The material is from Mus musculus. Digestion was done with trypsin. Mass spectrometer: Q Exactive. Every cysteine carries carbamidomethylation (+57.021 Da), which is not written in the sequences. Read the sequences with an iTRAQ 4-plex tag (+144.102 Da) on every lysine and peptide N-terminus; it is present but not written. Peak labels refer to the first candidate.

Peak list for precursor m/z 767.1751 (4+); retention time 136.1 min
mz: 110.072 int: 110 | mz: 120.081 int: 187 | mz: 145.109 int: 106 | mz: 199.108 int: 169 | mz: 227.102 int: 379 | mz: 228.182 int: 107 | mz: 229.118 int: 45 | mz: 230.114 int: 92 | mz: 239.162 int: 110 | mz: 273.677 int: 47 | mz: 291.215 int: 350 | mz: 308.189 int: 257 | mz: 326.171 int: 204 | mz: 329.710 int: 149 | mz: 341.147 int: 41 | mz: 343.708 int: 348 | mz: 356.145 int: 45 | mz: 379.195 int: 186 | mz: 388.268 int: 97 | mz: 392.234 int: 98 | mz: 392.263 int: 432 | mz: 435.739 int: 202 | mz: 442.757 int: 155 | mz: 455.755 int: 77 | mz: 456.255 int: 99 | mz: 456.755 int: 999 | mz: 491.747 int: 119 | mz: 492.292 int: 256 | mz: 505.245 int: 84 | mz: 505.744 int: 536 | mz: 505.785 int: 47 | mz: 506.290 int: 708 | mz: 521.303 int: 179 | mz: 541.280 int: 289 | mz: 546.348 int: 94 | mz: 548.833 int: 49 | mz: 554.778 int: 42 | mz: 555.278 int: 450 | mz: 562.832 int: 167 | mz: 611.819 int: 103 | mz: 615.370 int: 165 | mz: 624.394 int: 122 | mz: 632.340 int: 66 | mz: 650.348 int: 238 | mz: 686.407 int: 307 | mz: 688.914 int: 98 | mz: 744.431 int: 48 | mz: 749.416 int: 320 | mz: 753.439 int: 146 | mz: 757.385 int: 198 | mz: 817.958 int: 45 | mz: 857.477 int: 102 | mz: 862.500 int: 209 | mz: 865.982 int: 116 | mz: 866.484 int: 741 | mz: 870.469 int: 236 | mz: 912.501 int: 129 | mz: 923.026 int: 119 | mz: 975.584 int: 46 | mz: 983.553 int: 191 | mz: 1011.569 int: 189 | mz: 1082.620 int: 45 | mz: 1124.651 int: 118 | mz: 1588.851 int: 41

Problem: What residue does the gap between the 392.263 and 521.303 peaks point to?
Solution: Measured gap 129.040 versus residue mass 129.043: a match to glutamate (E).

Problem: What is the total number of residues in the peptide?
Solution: 21 residues in total.

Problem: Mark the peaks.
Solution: 145.11 [whole tag], 273.68 [b2++], 291.22 [y1+], 308.19 [b3-H3PO4++], 343.71 [b4-H3PO4++], 356.15 [internal PEE], 392.23 [b5-H3PO4++], 392.26 [y2+], 521.30 [y3+], 546.35 [b2+], 615.37 [b3-H3PO4+], 624.39 [y8++], 632.34 [y4-H2O+], 650.35 [y4+], 686.41 [y15+++], 688.91 [y9++], 744.43 [y10-H2O++], 749.42 [y5+], 753.44 [y10++], 757.39 [internal PEEEK], 817.96 [y11++], 857.48 [y12-H2O++], 862.50 [y6+], 866.48 [y12++], 870.47 [internal PEEEKI], 923.03 [y13++], 975.58 [y7+]

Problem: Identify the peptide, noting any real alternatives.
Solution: KES[+79.9663]APQVLLPEEEKIIVEETK
Assignment confidence: 99%
Also possible: none

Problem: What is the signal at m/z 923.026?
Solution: It is y13++ at m/z 923.026: the last 13 residues (LPEEEKIIVEETK), charge 2+.

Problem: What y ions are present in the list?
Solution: y1, y2, y3, y4, y5, y6, y7, y8, y9, y10, y11, y12, y13 and y15.

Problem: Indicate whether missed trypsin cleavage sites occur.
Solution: missed=2; after K1 and K14.

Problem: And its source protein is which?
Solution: Rho guanine nucleotide exchange factor 7 (Arhgef7, Q9ES28), residues 774 to 794.